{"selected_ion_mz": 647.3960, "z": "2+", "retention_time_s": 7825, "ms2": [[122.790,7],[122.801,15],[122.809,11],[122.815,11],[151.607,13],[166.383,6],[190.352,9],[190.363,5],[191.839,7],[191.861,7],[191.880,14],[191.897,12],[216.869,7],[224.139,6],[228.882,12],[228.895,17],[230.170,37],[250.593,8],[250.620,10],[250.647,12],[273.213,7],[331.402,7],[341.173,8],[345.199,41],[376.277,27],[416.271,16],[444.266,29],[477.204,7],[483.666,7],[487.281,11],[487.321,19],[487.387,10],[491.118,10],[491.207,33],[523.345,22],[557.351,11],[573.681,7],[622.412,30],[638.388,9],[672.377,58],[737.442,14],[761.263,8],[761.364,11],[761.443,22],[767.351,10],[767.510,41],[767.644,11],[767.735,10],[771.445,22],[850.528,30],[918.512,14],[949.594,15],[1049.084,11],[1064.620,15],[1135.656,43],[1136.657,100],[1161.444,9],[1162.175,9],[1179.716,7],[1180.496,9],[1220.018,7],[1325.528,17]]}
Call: [+229.1629]-DVLDVFK[+229.1629] (prob. 99%)
Mods: a TMT 6/10/11-plex tag on the N-terminus and a TMT 6/10/11-plex tag on K7 | Molecular formula: C55[13C]8H102N10[15N]2O16 | Calculated mass: 1292.7746 Da | Precursor error: +2.2 ppm | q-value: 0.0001 | Order taken from the database: none
Fragment annotation: y1+ 376.277, y2+ 523.345, y3+ 622.412, y4+ 737.442, y5+ 850.528, y6+ 949.594, b1+ 345.199, b2+ 444.266, b3+ 557.351, b4+ 672.377, b5+ 771.445, b6+ 918.512, a2+ 416.271, p-H2O++ 638.388, intact tag 230.170

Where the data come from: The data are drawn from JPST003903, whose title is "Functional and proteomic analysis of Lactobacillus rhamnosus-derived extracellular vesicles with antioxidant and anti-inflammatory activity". organism=Lacticaseibacillus rhamnosus. Vesicles lysed in 8 M urea, reduced with DTT, alkylated with iodoacetamide, trypsin digested, C18 desalted, TMT 6-plex labelled and pooled; nano-LC on PepMap C18 50 cm, 180 min gradient, Orbitrap Exploris 480. Conditions of this sample: strain: BS-Pro-8 (KCTC 15876BP); material: bacterial vesicles (extracellular vesicles and cell-derived vesicles, pooled); method: TMT 6-plex, nano-LC C18, Orbitrap Exploris 480; tmt channels: extracellular vesicles and cell-derived vesicles. The digestion used trypsin. The technique used to fragment the peptides was HCD.